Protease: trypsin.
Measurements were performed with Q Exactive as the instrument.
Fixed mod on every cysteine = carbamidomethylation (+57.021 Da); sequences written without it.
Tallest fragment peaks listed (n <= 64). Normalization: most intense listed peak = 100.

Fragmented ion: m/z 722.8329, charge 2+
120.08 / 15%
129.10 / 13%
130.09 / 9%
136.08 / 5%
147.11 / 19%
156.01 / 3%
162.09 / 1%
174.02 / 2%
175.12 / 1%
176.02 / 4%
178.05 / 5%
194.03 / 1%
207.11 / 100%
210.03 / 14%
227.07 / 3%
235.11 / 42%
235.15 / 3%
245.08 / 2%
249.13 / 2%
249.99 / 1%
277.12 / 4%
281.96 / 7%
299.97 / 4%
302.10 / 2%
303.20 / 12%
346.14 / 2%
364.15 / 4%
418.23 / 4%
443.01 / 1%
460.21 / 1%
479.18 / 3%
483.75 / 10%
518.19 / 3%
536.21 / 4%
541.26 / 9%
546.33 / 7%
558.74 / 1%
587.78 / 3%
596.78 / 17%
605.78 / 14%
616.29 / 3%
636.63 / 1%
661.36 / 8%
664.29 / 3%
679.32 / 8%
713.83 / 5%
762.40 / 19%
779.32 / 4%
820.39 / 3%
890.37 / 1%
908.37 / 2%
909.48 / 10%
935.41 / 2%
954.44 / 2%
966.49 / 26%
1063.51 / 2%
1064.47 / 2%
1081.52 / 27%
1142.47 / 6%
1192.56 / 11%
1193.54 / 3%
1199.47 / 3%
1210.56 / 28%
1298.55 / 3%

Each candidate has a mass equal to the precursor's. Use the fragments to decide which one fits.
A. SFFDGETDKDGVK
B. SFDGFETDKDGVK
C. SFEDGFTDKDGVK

Choose C, SFEDGFTDKDGVK.

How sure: very strong
Matched peaks:
147.11: y1
303.20: y3
418.23: y4
546.33: y5
661.36: y6
762.40: y7
909.48: y8
966.49: y9
483.75: y9 2+
1081.52: y10
541.26: y10 2+
1210.56: y11
605.78: y11 2+
679.32: y12 2+
235.11: b2
364.15: b3
479.18: b4
536.21: b5
1142.47: b10
1298.55: b12
129.10: y1-H2O
130.09: y1-NH3
1063.51: y10-H2O
1192.56: y11-H2O
1193.54: y11-NH3
596.78: y11-H2O 2+
346.14: b3-H2O
518.19: b5-H2O
207.11: a2
713.83: p-H2O 2+
227.07: ED-H2O internal
245.08: ED internal
249.13: FT internal
277.12: FE internal
302.10: EDG internal
120.08: imm. F